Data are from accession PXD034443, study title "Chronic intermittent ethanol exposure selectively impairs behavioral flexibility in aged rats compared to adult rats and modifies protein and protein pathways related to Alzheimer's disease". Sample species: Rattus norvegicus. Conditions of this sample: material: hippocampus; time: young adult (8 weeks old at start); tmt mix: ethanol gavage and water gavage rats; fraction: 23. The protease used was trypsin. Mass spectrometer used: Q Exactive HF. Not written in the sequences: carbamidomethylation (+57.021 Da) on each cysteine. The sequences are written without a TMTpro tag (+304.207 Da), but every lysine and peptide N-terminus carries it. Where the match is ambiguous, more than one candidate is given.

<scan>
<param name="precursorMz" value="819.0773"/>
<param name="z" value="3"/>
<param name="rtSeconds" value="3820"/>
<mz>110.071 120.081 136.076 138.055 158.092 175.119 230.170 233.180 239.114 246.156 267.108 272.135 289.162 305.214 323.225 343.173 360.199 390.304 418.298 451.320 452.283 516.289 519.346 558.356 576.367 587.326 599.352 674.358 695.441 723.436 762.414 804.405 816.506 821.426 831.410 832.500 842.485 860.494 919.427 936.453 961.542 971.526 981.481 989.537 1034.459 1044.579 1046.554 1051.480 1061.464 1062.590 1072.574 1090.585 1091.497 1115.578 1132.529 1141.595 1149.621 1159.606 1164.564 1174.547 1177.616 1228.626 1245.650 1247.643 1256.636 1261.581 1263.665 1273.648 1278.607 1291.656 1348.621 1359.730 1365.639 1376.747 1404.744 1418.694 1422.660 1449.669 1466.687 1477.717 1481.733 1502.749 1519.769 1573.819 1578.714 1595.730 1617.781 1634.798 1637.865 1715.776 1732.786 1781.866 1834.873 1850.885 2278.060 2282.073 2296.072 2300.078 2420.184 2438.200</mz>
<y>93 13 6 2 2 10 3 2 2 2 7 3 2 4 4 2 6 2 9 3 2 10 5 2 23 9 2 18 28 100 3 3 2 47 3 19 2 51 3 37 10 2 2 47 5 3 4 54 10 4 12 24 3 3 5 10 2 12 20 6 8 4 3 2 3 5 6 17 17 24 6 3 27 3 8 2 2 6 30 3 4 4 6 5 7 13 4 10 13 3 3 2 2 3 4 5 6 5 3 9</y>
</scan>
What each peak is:
110.071,immonium H
120.081,immonium F
158.092,y1-NH3
175.119,y1
239.114,internal HE-CO
267.108,internal HE
272.135,y2-NH3
289.162,y2
305.214,intact tag
343.173,y3-NH3
360.199,y3
390.304,a1
418.298,b1
516.289,y5
519.346,b2
558.356,b3-H2O
576.367,b3
587.326,y6
674.358,y7
695.441,a4
723.436,b4
804.405,y8-NH3
821.426,y8
832.500,a5
842.485,b5-H2O
860.494,b5
919.427,y9-NH3
936.453,y9
961.542,a6
971.526,b6-H2O
989.537,b6
1034.459,y10-NH3
1051.480,y10
1062.590,a7
1072.574,b7-H2O
1090.585,b7
1149.621,a8
1159.606,b8-H2O
1164.564,y11
1177.616,b8
1261.581,y12-NH3
1263.665,a9
1273.648,b9-H2O
1278.607,y12
1291.656,b9
1348.621,y13-NH3
1365.639,y13
1376.747,a10
1404.744,b10
1449.669,y14-NH3
1466.687,y14
1502.749,b11-NH3
1519.769,b11
1578.714,y15-NH3
1595.730,y15
1617.781,b12-NH3
1634.798,b12
1715.776,y16-NH3
1732.786,y16
1781.866,b13
1850.885,b14-H2O
Call: LTGFHETSNIN[Deamidated]DFSAGVANR
Reliability: firm, 99%
Modified residues: deamidation on N11
Molecular formula: C100[13C]7H164N28[15N]2O36
Monoisotopic mass: 2454.2100 Da
Precursor mass error: +0.0 ppm
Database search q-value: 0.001
Precursor neutral mass: 2454.210 Da
Residues the ladder does not order: G16-V17